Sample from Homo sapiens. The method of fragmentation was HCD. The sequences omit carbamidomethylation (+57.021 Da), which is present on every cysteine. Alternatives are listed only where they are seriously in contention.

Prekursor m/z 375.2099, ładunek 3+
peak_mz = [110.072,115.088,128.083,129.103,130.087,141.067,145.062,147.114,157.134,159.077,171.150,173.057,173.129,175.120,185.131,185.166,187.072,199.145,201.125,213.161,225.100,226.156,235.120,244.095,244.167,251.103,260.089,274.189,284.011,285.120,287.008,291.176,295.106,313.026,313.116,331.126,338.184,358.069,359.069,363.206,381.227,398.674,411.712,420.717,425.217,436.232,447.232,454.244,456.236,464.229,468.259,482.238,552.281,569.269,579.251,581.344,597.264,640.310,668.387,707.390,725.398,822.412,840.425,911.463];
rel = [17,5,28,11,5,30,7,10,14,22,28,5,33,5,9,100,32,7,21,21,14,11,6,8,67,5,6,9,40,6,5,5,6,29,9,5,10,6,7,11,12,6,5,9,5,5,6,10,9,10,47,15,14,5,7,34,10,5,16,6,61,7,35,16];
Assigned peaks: 147.11 = y1; 244.17 = y2; 381.23 = y3; 468.26 = y4; 581.34 = y5; 291.18 = y5++; 725.40 = y7; 363.21 = y7++; 840.43 = y8; 420.72 = y8++; 911.46 = y9; 456.24 = y9++; 213.16 = b2; 129.10 = y1-H2O; 130.09 = y1-NH3; 226.16 = y2-H2O; 707.39 = y7-H2O; 822.41 = y8-H2O; 411.71 = y8-H2O++; 447.23 = y9-H2O++; 185.17 = a2; 145.06 = GS internal; 157.13 = IA-CO internal; 159.08 = AD-CO internal; 173.06 = DG internal; 173.13 = SL-CO internal; 185.13 = IA internal; 187.07 = AD internal; 201.13 = SL internal; 225.10 = SH internal; 235.12 = HP internal; 244.10 = ADG internal; 260.09 = DGS internal; 331.13 = ADGS internal; 338.18 = LSH internal; 425.22 = SLSH internal; 110.07 = Imm-H
First choice: VIADGSLSHPK, probability 0.99
PTMs: none
Precursor mass error: +4.0 ppm
Bonds covered: 8 of 10
Measured neutral mass: 1122.608 Da
Order taken from the database: V1-I2, G5-S6